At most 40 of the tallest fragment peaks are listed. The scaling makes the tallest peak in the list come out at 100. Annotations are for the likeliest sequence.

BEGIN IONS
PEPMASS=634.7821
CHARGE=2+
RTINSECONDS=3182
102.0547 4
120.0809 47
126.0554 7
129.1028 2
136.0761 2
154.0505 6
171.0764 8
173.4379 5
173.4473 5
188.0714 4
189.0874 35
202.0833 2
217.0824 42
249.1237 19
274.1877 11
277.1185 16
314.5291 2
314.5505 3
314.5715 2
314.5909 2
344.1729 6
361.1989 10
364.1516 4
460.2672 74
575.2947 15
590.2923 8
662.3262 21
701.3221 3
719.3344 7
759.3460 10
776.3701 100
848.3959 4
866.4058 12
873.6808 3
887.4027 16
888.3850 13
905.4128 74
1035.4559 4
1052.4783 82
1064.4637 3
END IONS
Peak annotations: 102.0547: imm E | 120.0809: imm F | 189.0874: a2 | 202.0833: int(NS) | 217.0824: b2 | 249.1237: int(EF-CO) | 277.1185: int(EF) | 344.1729: y2-NH3 | 361.1989: y2 | 364.1516: b3 | 460.2672: y3 | 575.2947: y4 | 662.3262: y5 | 759.3460: y6-NH3 | 776.3701: y6 | 887.4027: y7-H2O | 888.3850: y7-NH3 | 905.4128: y7 | 1035.4559: y8-NH3 | 1052.4783: y8 | 1064.4637: b9
Sequence: SEFENSDVRW
Certainty: secure
PTMs: none
Error: +2.1 ppm
Matched intensity: 86%
From protein: Heat shock 70 kDa protein 12A (HSPA12A, O43301)
Protein positions: 190-199
Measured neutral mass: 1267.550 Da
Order taken from the database: S1-E2

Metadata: Taxon: Homo sapiens. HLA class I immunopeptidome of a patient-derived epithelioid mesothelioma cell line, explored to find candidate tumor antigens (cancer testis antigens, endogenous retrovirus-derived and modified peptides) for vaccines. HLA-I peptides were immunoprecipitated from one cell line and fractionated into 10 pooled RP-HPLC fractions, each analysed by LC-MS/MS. No protease was added before measurement. Acquired on Orbitrap Fusion.